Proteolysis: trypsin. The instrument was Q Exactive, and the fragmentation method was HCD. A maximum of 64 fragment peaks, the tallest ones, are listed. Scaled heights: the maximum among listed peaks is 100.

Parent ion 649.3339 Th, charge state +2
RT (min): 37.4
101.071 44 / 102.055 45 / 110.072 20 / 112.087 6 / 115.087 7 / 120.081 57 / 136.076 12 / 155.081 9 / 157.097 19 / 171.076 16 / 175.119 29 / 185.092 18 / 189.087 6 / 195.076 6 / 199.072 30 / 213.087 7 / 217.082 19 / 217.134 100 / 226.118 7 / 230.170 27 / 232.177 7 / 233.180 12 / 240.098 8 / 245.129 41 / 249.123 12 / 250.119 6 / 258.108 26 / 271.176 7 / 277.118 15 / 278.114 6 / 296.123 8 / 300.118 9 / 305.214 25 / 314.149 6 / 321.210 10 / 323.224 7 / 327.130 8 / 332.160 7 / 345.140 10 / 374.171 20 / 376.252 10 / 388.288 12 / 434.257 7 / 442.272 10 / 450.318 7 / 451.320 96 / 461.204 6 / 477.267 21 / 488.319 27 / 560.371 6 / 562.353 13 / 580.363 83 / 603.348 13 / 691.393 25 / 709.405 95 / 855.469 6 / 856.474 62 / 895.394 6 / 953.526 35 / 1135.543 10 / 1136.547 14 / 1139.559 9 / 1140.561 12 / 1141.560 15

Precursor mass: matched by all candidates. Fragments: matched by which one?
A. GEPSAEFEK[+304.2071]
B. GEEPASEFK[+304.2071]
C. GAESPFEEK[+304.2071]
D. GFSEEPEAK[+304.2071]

C

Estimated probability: 0.99
What each peak is: int. PF-CO (217.134); y1 (451.320); y3 (709.405); y2 (580.363); y4 (856.474); Imm-F (120.081); Imm-E (102.055); a2 (101.071); int. PF (245.129); y5 (953.526); int. ES-H2O (199.072); b3 (258.108); y3-H2O (691.393); tag ion (305.214); y5^2+ (477.267); int. PFE (374.171); int. ES (217.082); int. SP-CO (157.097); int. SP (185.092); int. FE (277.118); y2-H2O (562.353); int. FE-CO (249.123); b4 (345.140); b3-H2O (240.098); b4-H2O (327.130); int. SPF (332.160); int. ES-CO (189.087); int. SPF-H2O (314.149); int. ESPF (461.204)